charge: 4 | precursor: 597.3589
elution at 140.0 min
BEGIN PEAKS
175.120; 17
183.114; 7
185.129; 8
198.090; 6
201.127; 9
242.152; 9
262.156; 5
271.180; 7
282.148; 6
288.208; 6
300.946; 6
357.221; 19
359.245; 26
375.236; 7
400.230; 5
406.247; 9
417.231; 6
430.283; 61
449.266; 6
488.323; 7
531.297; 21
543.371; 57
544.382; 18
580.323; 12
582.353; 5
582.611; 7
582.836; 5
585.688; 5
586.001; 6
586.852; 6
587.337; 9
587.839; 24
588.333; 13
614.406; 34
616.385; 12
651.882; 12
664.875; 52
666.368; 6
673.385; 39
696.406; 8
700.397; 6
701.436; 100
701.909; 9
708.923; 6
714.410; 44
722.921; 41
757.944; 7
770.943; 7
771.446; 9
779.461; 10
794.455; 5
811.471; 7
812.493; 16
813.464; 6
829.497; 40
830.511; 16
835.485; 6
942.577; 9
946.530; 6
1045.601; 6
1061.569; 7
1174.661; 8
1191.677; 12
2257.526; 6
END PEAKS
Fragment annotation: y1+ +R at 175.120, y2+ +I at 288.208, y3+ +A at 359.245, y4+ +A at 430.283, y5+ +L at 543.371, y6+ +A at 614.406, y7+ +S at 701.436, y8+ +Q at 829.497, y9+ +L at 942.577, b3+ +KLD at 357.221, b6+ +PEL at 696.406, b7++ +H at 417.231, b8+ +L at 946.530, b9+ +D at 1061.569, b9++ at 531.297, b10+ +I at 1174.661, b10++ at 587.839, b11++ +K[Carbamyl] at 673.385, b11+++ at 449.266, b12++ +V at 722.921, b13++ +L at 779.461, b19+++ at 700.397, y2-NH3+ at 271.180, y8-H2O++ at 406.247, b11-NH3++ at 664.875, b12-NH3++ at 714.410, b13-NH3++ at 770.943, int AL at 185.129, int LQ at 242.152, b13-NH3++ iso1 at 771.446
Best candidate: KLDPELHLDIK[Carbamyl]VLQSALAAIR 90%
Molecular formula: C107H184N30O31
Bond coverage: 16 of 20
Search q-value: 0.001
Protein match: Interleukin enhancer-binding factor 2 (ILF2, Q12905)
Position in protein: 186-206
Protein's organism: Homo sapiens

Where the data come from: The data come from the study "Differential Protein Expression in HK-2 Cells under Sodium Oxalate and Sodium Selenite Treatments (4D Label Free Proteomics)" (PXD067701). This one is from Homo sapiens. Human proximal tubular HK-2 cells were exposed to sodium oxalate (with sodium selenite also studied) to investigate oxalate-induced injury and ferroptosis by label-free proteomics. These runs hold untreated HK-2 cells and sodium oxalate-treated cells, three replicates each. The sample: strain: HK-2; material: cells. Digested with trypsin. The mass spectrometer used was Q Exactive, with HCD as the fragmentation method.